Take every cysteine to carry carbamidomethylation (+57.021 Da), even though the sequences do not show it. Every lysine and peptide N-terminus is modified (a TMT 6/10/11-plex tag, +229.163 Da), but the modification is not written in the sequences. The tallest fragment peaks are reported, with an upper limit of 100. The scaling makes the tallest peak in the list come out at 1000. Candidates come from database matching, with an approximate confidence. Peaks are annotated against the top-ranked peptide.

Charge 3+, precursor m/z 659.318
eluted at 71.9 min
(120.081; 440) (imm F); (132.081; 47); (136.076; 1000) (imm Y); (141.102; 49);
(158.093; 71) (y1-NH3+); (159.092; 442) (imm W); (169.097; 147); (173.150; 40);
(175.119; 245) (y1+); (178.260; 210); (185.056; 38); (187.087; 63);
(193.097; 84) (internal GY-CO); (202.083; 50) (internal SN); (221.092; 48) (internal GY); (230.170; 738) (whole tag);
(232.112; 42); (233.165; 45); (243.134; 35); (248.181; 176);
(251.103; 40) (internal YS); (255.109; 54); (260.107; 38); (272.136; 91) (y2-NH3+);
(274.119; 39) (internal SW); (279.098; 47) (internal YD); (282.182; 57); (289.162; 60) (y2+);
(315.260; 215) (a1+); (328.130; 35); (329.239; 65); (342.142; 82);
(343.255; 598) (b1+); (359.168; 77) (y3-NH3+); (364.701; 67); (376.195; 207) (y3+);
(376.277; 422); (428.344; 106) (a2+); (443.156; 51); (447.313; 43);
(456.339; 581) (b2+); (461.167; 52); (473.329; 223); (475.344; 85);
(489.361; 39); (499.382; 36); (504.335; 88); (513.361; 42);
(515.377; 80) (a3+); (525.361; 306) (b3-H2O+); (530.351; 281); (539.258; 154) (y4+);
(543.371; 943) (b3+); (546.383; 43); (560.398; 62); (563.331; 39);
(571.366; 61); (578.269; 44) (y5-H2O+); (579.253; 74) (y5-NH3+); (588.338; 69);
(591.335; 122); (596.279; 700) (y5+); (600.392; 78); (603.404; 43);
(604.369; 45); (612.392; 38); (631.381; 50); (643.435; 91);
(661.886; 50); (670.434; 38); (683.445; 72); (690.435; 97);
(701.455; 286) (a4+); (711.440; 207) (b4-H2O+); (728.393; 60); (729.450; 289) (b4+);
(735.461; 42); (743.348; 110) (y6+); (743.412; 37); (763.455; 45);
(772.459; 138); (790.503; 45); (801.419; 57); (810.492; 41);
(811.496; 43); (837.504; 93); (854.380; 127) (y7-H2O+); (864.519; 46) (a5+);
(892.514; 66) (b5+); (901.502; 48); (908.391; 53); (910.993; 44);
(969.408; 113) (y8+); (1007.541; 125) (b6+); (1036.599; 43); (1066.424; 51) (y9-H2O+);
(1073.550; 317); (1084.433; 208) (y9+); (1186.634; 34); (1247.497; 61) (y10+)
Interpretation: LISWYDN[Ammonia-loss]EFGYSNR
Confidence: 0.75
Could also be: anything else [0.25]

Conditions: The sample derives from Cricetulus griseus. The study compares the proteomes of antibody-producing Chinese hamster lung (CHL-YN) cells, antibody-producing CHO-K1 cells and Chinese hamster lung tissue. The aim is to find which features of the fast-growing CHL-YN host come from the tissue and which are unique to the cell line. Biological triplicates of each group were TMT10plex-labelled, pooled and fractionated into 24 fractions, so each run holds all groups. The digesting enzyme was trypsin. Fragmentation was carried out by HCD, with Orbitrap Fusion Lumos as the instrument.